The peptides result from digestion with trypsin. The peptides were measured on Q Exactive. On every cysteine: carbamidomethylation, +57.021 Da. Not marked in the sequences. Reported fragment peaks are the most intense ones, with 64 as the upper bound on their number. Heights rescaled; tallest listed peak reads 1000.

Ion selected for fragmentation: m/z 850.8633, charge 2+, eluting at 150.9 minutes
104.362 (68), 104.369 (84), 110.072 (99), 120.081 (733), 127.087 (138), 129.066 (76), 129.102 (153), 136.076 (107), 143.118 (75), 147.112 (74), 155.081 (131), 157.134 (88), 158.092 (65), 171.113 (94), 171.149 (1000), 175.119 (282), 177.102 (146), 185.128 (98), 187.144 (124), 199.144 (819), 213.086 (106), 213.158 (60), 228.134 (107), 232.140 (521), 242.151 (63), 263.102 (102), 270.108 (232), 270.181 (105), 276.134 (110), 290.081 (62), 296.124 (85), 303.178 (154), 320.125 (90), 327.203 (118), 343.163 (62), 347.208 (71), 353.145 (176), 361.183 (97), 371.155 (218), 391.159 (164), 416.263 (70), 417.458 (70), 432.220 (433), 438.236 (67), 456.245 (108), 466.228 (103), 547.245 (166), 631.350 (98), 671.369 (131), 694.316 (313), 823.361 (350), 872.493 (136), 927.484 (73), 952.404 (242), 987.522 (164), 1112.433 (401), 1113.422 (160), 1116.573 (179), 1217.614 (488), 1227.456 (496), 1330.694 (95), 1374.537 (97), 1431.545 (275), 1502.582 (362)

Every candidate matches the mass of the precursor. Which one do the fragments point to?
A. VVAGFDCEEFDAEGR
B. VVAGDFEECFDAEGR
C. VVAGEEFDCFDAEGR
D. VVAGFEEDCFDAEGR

A, VVAGFDCEEFDAEGR. The number of matched b and y ions is 16 for A, 13 for B, 13 for C and 13 for D.

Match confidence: 0.99
What each peak is: imm F = 120.081; int. AG = 129.066; int. VA-CO = 143.118; y1-NH3 = 158.092; int. VA = 171.113; a2 = 171.149; y1 = 175.119; b2 = 199.144; int. VAG = 228.134; y2 = 232.140; int. FD = 263.102; b3 = 270.181; int. AGF = 276.134; int. CE = 290.081; int. GFD = 320.125; b4 = 327.203; y3 = 361.183; int. AGFD = 391.159; y4 = 432.220; y5 = 547.245; y6 = 694.316; y7 = 823.361; y8 = 952.404; y9 = 1112.433; y10 = 1227.456; y11 = 1374.537; y12 = 1431.545; y13 = 1502.582